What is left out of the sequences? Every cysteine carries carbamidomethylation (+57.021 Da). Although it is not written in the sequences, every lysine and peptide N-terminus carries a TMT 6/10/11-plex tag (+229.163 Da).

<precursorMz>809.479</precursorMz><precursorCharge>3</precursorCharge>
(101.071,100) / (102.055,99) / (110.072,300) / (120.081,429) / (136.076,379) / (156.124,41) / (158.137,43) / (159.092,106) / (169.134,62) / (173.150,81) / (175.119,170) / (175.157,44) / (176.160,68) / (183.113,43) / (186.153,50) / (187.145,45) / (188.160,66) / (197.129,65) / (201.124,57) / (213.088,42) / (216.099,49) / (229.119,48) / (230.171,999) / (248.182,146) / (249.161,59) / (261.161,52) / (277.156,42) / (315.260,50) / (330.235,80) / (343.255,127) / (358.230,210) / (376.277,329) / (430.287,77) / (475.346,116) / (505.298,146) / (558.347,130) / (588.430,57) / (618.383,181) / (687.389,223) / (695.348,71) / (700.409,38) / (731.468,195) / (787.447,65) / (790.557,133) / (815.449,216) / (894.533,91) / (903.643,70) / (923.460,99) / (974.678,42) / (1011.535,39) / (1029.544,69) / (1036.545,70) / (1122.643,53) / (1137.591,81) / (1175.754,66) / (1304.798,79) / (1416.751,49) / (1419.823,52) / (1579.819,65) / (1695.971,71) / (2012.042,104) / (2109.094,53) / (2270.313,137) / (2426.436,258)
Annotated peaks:
| m/z | ion |
|---|---|
| 101.071 | immonium Q |
| 102.055 | immonium E |
| 120.081 | immonium F |
| 136.076 | immonium Y |
| 230.171 | intact tag |
| 330.235 | a1 |
| 358.230 | b1 |
| 376.277 | y1 |
| 505.298 | b2 |
| 618.383 | b3 |
| 731.468 | b4 |
| 790.557 | y3 |
| 894.533 | b5 |
| 903.643 | y4 |
| 974.678 | y5 |
| 1122.643 | b7 |
| 1175.754 | y7 |
| 1304.798 | y8 |
| 1419.823 | y9 |
| 1695.971 | y11 |
| 2426.436 | p |
What it could be:
- QFLLYLDESNALGKK - very strong, 99%
Modifications: only the fixed ones
Calculated mass: 2425.4189 Da
Intensity explained: 53%
Bonds covered: 12 of 14
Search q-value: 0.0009
Neutral mass: 2425.415 Da
Residues the ladder does not order: S9-N10, G13-K14

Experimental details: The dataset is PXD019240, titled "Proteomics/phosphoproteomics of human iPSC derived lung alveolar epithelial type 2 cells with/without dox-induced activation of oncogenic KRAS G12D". Sample species: Homo sapiens. Experimental condition: strain: iPSC line with NKX2-1 GFP and SFTPC tdTomato reporters; material: iPSC-derived alveolar epithelial type 2 cells; genotype: doxycycline-inducible KRAS G12D in AAVS1; extract: whole proteome; tmt mix: doxycycline vs vehicle. Protease used: trypsin. Source instrument: Q Exactive HF-X. Fragments with a clear isotope pattern were recalculated as singly charged ions.